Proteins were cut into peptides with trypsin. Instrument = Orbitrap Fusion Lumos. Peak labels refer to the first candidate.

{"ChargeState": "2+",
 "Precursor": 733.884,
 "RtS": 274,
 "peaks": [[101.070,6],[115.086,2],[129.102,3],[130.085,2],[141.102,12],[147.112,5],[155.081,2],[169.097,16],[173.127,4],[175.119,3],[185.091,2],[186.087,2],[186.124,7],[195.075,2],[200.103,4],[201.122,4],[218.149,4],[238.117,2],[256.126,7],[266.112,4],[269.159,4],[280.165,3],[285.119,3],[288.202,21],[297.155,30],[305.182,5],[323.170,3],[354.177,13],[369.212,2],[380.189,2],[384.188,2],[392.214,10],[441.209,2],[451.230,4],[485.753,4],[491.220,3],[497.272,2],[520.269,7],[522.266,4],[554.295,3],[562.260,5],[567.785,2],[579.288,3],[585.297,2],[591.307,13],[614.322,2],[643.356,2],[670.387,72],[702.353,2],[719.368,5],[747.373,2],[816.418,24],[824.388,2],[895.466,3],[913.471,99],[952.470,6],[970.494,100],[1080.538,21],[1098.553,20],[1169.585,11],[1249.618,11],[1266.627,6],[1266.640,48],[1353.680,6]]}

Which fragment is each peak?
Q immonium 101.070, y1-H2O 129.102, y1-NH3 130.085, internal-PA-CO 141.102, y1 147.112, internal-GP 155.081, internal-PA 169.097, a2 173.127, internal-SP 185.091, internal-QG 186.087, internal-AQ 200.103, b2 201.122, y2 218.149, b3-H2O 280.165, internal-PAQ 297.155, y3 305.182, internal-PPQ 323.170, internal-PAQG 354.177, b4 369.212, internal-QGPP 380.189, internal-SPAQ 384.188, y4 392.214, internal-PAQGP 451.230, y10 2+ 485.753, b5 497.272, y5 520.269, internal-PPQAQ 522.266, b6 554.295, y12 2+ 585.297, y6 591.307, y7 719.368, y8 816.418, y9-H2O 895.466, y9 913.471, y10-H2O 952.470, y10 970.494, y11-H2O 1080.538, y11 1098.553, y12 1169.585, b13 1249.618, y13 1266.640, y14 1353.680

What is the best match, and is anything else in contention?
{"LSPAQGPPQAQSSAK": 0.99}